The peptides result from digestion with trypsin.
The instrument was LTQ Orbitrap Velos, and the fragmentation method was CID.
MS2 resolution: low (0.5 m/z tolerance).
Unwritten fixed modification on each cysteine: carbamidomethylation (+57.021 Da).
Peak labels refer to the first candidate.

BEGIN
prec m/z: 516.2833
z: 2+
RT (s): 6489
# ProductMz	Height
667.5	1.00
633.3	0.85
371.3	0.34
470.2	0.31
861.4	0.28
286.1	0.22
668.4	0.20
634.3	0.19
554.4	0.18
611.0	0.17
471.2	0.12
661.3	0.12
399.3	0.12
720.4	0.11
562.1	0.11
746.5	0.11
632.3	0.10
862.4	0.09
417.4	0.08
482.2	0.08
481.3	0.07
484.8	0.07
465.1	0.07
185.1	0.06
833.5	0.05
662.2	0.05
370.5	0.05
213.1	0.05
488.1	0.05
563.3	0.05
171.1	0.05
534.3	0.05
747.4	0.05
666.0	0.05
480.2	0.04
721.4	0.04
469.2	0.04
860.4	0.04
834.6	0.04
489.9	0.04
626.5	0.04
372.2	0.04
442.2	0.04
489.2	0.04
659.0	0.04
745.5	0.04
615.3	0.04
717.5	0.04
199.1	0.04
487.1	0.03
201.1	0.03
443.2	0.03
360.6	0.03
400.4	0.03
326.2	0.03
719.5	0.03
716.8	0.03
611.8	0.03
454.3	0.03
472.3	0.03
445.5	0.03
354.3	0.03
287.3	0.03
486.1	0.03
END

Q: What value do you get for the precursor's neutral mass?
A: Applying (m/z − 1.00728) × 2 yields 1030.552 Da.

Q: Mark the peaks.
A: {"185.1": "y1 +R(+10)", "371.3": "y2 +W", "470.2": "y3 +V", "633.3": "y4 +Y", "746.5": "y5 +I", "861.4": "y6 +D", "171.1": "b2 +GL", "286.1": "b3 +D", "399.3": "b4 +I", "562.1": "b5 +Y", "661.3": "b6 +V", "615.3": "y4-H2O", "372.2": "y2 13C", "400.4": "b4 13C", "471.2": "y3 13C", "563.3": "b5 13C", "634.3": "y4 13C", "662.2": "b6 13C", "747.4": "y5 13C", "862.4": "y6 13C"}

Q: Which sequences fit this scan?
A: GLDIYVWR(+10)
Estimated probability: 99%

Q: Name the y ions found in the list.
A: y1, y2, y3, y4, y5 and y6.

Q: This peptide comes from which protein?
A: Protein flightless-1 homolog (FLII, Q13045), residues 653 to 660.

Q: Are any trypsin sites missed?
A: It has none.